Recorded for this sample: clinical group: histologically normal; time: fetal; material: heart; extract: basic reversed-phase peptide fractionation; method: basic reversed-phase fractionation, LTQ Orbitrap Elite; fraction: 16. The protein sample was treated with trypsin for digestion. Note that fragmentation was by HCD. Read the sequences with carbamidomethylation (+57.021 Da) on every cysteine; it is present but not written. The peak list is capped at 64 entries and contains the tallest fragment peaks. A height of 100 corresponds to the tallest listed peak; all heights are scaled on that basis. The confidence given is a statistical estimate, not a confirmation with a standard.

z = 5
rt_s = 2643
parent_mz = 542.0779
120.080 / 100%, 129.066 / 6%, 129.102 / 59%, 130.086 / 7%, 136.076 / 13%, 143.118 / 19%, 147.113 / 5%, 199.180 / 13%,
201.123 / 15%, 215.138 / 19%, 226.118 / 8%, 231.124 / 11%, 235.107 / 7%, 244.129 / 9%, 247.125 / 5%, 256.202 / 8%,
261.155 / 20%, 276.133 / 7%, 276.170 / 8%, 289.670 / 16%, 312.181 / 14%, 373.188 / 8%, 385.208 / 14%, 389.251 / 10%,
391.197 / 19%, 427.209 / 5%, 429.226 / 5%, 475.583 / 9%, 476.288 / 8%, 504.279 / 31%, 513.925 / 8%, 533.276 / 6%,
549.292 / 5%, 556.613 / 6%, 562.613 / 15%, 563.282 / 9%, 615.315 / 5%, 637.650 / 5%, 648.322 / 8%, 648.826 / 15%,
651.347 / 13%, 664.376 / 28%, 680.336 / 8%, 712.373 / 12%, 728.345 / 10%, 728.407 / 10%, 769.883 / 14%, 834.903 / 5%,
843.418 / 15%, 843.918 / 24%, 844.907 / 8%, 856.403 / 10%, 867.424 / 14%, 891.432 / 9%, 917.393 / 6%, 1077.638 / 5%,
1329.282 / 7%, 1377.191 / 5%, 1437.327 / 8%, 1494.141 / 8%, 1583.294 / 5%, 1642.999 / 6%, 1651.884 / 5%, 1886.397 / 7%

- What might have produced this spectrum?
  FKDIFQEIFDKHYKTDFDKNK
ID confidence: almost certain
Close rivals: none found

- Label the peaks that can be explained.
  120.080 (imm. F); 129.102 (y1-H2O); 130.086 (y1-NH3); 136.076 (imm. Y); 147.113 (y1); 244.129 (y2-NH3); 261.155 (y2); 276.133 (int(FQ)); 276.170 (b2); 373.188 (b3-H2O); 389.251 (y3); 391.197 (b3); 429.226 (int(KHY)); 476.288 (a4); 504.279 (b4); 562.613 (y13+++); 648.322 (y10++); 651.347 (b5); 712.373 (y11++); 769.883 (y12++); 834.903 (y13-NH3++); 843.418 (y13++); 843.918 (y13++ isotope); 867.424 (y7); 891.432 (b7-NH3)